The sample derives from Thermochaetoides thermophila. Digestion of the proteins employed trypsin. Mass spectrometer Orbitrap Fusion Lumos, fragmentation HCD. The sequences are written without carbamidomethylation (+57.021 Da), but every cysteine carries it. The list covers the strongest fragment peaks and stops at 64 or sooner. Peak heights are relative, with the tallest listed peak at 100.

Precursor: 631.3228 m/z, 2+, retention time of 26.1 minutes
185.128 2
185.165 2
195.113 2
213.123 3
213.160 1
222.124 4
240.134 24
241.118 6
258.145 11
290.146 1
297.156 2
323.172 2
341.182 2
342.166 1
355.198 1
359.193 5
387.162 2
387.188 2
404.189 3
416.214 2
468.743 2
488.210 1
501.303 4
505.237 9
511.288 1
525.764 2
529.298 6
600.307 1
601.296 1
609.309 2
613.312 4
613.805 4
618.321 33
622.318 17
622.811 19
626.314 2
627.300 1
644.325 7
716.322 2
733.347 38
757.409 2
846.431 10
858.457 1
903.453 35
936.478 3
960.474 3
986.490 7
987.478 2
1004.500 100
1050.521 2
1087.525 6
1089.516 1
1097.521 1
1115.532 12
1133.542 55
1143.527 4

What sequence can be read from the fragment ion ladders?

Precursor neutral mass is 1260.631 Da (m/z 631.3228, charge state 2+).

Stepping through the y ions from the C-terminus, beginning from water plus a proton (19.018):
y2 290.146: +271.128 = possibly D + R (order not shown)
y3 404.189: +114.043 = N
y4 505.237: +101.048 = T
y5 618.321: +113.084 = L/I
y6 733.347: +115.026 = D
y7 846.431: +113.084 = L/I
y8 903.453: +57.022 = G
y9 1004.500: +101.047 = T
y10 1133.542: +129.042 = E
Delta mass, final y ion to intact peptide (MH+): 128.10 = K

Start at 1.007 (a proton) and follow the b series from the N-terminus:
b2 258.145: +257.138 = possibly E + K, or R + T (order not shown)
b3 359.193: +101.048 = T
b4 416.214: +57.021 = G
b5 529.298: +113.084 = L/I
b6 644.325: +115.027 = D
b7 757.409: +113.084 = L/I
b8 858.457: +101.048 = T
b10 1087.525: +229.068 = possibly D + N (order not shown)
MH+ minus water minus the last b ion: 156.10 = R

Between the cleavages of b 1087.525 and y 290.146, by the precursor mass: 115.03 = D

The matched peptide is KETGIDLTNDR, calculated mass 1260.631 Da. The mass differences alone cannot distinguish L from I.

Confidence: 99%
Assigned peaks: 240.134 is b2-H2O; 241.118 is b2-NH3; 258.145 is b2; 290.146 is y2; 341.182 is b3-H2O; 342.166 is b3-NH3; 359.193 is b3; 387.162 is y3-NH3; 387.188 is int TGID; 404.189 is y3; 416.214 is b4; 488.210 is y4-NH3; 501.303 is a5; 505.237 is y4; 511.288 is b5-H2O; 529.298 is b5; 600.307 is y5-H2O; 601.296 is y5-NH3; 618.321 is y5; 622.318 is precursor-H2O^2; 622.811 is precursor-NH3^2; 626.314 is b6-H2O; 627.300 is b6-NH3; 644.325 is b6; 716.322 is y6-NH3; 733.347 is y6; 757.409 is b7; 846.431 is y7; 858.457 is b8; 903.453 is y8; 986.490 is y9-H2O; 987.478 is y9-NH3; 1004.500 is y9; 1087.525 is b10; 1115.532 is y10-H2O; 1133.542 is y10